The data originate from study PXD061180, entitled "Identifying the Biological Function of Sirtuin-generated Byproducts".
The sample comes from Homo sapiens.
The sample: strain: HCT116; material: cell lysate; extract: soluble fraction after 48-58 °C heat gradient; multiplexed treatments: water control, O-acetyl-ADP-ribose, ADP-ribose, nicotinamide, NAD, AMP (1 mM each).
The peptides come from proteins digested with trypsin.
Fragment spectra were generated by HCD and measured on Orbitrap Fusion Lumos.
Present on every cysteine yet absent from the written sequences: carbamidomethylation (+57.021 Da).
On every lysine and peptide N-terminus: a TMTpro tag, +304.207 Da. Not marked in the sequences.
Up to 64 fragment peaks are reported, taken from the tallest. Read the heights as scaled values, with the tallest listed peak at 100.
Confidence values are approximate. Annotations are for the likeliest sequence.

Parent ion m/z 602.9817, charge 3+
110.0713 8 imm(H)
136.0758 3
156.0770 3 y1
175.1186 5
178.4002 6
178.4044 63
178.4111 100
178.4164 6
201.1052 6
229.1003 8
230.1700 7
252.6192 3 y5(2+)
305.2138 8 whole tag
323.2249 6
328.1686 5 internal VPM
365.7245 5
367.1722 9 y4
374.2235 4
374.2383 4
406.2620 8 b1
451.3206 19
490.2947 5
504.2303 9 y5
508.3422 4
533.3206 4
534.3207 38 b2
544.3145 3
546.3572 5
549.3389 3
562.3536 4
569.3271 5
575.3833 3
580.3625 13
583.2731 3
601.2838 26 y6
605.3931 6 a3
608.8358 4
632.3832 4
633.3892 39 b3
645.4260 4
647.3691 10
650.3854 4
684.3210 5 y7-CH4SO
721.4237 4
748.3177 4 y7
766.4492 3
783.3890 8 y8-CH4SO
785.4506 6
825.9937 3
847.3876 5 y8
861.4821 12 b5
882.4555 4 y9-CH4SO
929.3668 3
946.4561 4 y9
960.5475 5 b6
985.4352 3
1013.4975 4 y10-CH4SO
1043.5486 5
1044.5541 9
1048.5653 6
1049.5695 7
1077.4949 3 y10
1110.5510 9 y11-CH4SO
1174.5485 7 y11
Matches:
#1 TQVPMVVM[Oxidation]PHGGPH, probability 0.99
Modified residues: oxidation on M8 | Molecular formula: C73[13C]7H128N20[15N]2O21S2 | Calculated monoisotopic mass: 1805.9241 Da | Mass error: -0.5 ppm | Explained intensity: 39% | Bond coverage: 11 of 13 | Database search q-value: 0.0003 | Organism: Homo sapiens | Measured neutral mass: 1805.923 Da